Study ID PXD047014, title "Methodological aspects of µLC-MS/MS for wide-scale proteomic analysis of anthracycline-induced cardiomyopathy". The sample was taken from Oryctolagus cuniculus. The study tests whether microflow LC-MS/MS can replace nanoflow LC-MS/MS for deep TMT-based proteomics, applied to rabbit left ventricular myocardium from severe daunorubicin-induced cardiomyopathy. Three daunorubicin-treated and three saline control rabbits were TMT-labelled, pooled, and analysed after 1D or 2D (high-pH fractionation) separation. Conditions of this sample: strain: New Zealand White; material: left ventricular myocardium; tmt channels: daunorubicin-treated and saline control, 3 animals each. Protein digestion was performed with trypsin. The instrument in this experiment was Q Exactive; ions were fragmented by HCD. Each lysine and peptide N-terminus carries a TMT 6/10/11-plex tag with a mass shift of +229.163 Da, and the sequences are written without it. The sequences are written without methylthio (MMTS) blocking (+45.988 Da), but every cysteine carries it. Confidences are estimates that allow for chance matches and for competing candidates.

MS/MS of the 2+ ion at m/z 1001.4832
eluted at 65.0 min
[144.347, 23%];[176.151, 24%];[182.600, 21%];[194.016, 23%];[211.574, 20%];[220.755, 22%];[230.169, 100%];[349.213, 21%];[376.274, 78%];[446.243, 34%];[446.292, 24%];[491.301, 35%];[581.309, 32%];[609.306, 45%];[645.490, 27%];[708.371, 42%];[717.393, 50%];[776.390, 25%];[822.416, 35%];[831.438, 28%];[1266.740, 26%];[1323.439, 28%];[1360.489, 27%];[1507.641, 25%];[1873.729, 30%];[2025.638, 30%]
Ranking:
1. ESYVNLCSNPEDK: good
PTMs: only the fixed ones; Molecular formula: C79[13C]8H138N18[15N]2O29S2; Precursor error: -3.5 ppm; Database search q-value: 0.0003; Protein match: Cullin-5 (CUL5, Q29425); Species: Oryctolagus cuniculus; Precursor neutral mass: 2000.952 Da; Residues the ladder does not order: E1-S2, L6-S8, P10-E11
Fragment assignments: tag ion (230.169), y1 (376.274), y4 (717.393), b3 (609.306), b4 (708.371), b5 (822.416), y2 (491.301), b2 (446.243), a3 (581.309), y5 (831.438)